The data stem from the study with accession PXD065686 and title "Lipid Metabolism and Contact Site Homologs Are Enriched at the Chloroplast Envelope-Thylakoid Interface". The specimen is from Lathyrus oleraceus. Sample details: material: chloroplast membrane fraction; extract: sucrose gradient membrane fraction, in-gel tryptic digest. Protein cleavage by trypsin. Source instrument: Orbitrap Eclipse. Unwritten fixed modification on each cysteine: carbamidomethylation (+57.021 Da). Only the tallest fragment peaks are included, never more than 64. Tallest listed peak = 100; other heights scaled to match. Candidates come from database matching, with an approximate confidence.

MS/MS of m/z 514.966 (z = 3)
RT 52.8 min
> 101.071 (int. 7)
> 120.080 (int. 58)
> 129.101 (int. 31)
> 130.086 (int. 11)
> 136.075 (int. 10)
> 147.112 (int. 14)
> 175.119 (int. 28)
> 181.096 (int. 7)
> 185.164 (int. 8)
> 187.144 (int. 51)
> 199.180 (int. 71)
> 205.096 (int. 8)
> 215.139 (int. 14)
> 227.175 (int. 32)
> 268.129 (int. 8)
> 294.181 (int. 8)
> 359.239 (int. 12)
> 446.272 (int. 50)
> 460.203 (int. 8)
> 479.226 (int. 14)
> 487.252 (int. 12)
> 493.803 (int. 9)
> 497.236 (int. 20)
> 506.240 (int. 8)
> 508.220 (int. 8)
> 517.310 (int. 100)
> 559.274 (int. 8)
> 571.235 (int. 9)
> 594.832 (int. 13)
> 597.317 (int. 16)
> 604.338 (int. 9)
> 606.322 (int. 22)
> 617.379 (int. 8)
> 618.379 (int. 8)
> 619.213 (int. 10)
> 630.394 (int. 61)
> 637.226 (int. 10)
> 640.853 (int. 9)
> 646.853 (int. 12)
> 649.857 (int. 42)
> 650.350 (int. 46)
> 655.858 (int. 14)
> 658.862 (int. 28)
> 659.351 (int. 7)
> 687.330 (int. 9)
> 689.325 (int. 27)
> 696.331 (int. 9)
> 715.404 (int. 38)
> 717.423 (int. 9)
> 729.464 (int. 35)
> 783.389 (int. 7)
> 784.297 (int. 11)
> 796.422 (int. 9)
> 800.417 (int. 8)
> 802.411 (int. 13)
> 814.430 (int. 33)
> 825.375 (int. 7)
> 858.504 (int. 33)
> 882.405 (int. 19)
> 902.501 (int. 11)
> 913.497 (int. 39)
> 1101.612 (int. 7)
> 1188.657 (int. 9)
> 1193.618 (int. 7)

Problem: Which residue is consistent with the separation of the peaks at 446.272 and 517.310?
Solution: Subtraction gives 71.038, which matches the residue mass of alanine (A) (71.037).

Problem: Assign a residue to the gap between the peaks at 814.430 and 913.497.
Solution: They sit 99.067 apart, and that matches valine (V) (residue mass 99.068).

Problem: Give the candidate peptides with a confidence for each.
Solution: {"ILQSDKEVIASAIR": "almost certain, 99%"}

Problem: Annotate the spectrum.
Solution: y5 at 517.310, a2 at 199.180, y6 at 630.394, y4 at 446.272, y12-NH3 2+ at 650.350, y12-H2O 2+ at 649.857, b8 at 913.497, y13 2+ at 715.404, y7 at 729.464, b7 at 814.430, y8 at 858.504, b2 at 227.175, y12 2+ at 658.862, y1 at 175.119, y11 2+ at 594.832, y3 at 359.239, y11 at 1188.657, y9 2+ at 493.803, b7-H2O at 796.422, internal SDKE at 460.203, Q immonium at 101.071